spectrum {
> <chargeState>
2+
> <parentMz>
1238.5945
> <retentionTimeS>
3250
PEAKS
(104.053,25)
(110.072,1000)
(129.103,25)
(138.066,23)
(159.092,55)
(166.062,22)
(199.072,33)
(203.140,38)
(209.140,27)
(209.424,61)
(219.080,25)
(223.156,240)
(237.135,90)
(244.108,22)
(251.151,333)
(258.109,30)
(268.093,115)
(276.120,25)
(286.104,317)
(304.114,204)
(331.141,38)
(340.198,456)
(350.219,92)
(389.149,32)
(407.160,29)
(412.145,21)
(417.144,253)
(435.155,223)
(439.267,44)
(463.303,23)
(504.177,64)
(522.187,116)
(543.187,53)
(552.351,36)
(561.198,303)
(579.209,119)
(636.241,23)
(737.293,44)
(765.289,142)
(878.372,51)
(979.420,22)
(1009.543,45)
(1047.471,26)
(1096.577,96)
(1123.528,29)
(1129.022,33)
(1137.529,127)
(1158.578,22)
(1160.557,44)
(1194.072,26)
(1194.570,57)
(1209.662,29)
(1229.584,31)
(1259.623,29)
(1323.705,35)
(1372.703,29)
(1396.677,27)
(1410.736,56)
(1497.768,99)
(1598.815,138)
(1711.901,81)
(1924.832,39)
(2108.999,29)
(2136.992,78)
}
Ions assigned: 203.14 -> y2 +IA, 340.20 -> y3 +H, 439.27 -> y4 +V, 552.35 -> y5 +L, 1009.54 -> y9, 1096.58 -> y10 +S, 1209.66 -> y11 +I, 1323.71 -> y12 +N, 1410.74 -> y13 +S, 1497.77 -> y14 +S, 1598.82 -> y15 +T, 1711.90 -> y16 +L, 304.11 -> b3 +(ac)-SSS, 435.16 -> b4 +M, 522.19 -> b5 +S, 579.21 -> b6 +G, 765.29 -> b7 +W, 878.37 -> b8 +L, 979.42 -> b9 +T, 1924.83 -> b18, 2136.99 -> b20 +LV, 1137.53 -> b21++ +H, 1194.07 -> b22++ +I, 199.07 -> b2-H2O, 286.10 -> b3-H2O, 417.14 -> b4-H2O, 504.18 -> b5-H2O, 561.20 -> b6-H2O, 1129.02 -> b21-NH3++, 276.12 -> a3, 407.16 -> a4, 737.29 -> a7, 2109.00 -> a20, 1229.58 -> precursor-H2O++, 209.14 -> int(VH-CO), 219.08 -> int(SM), 223.16 -> int(HI-CO), 237.14 -> int(VH), 244.11 -> int(GW), 251.15 -> int(HI), 331.14 -> int(SGW), 350.22 -> int(LVH), 463.30 -> int(LVHI), 104.05 -> immonium M, 110.07 -> immonium H, 159.09 -> immonium W, 1194.57 -> b22++ isotope
Candidate: (ac)-SSSMSGWLTSSNISGREDLVHIA - 99%
PTMs: acetylation on the N-terminus
Elemental formula: C104H166N30O38S
Calculated monoisotopic mass: 2475.1700 Da
Mass error: +1.8 ppm
Bonds covered: 17 of 22

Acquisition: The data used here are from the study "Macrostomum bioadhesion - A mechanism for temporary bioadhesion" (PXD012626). Derived from Macrostomum lignano. Conditions of this sample: strain: DV1; material: tail tissue; extract: deglycosylated. Proteins were subjected to digestion with Lys-N. Mass spectrometer Q Exactive, fragmentation HCD.